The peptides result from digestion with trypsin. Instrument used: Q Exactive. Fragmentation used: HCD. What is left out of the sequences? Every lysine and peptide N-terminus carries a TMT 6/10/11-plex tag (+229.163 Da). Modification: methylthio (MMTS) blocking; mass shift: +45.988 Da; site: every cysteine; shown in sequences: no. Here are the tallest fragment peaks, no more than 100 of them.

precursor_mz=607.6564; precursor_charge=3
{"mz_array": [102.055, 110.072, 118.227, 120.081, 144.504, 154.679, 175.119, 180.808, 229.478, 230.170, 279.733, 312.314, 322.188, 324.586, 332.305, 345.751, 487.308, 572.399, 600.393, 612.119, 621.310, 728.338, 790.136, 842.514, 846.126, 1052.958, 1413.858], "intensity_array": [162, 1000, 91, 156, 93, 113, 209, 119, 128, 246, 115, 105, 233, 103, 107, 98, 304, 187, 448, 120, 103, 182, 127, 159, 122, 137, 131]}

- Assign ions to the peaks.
  175.119 = y1 +R, 322.188 = y2 +F, 728.338 = y5 +NYE, 487.308 = b3 +VTG, 600.393 = b4 +L, 842.514 = b6 +IE, 572.399 = a4, 102.055 = imm. E, 110.072 = imm. H, 120.081 = imm. F, 230.170 = cleaved tag

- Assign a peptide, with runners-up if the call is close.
  VTGLIENHNYEFR, very strong

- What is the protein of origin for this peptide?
  Titin (Q28733), residues 4730 to 4742 (shared; other genes: 1).

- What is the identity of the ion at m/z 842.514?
  The peak at m/z 842.514 is the ion b6, which here means the first 6 residues (VTGLIE), charge 1+.

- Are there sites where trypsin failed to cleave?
  The peptide contains none.